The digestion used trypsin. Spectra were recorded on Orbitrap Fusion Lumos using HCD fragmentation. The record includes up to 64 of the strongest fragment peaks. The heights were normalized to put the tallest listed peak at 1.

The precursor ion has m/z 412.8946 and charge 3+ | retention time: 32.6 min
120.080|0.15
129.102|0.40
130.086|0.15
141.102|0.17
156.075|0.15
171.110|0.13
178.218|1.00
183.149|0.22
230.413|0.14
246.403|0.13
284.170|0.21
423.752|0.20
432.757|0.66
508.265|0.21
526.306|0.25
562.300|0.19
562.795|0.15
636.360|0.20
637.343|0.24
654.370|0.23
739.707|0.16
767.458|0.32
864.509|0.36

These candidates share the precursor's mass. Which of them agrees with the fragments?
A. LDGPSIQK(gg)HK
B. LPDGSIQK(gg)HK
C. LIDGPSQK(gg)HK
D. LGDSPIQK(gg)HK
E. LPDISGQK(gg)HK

Candidate D, LGDSPIQK(gg)HK. Matching the b and y ions to the spectrum gives 5 for A, 5 for B, 4 for C, 8 for D and 4 for E.

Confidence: secure, 99%
Identified fragments: 129.102 y1-H2O, 130.086 y1-NH3, 171.110 b2, 284.170 y2, 432.757 y6²⁺, 508.265 int. QK(gg)H, 526.306 y3, 562.300 y9²⁺, 636.360 y4-H2O, 637.343 y4-NH3, 654.370 y4, 767.458 y5, 864.509 y6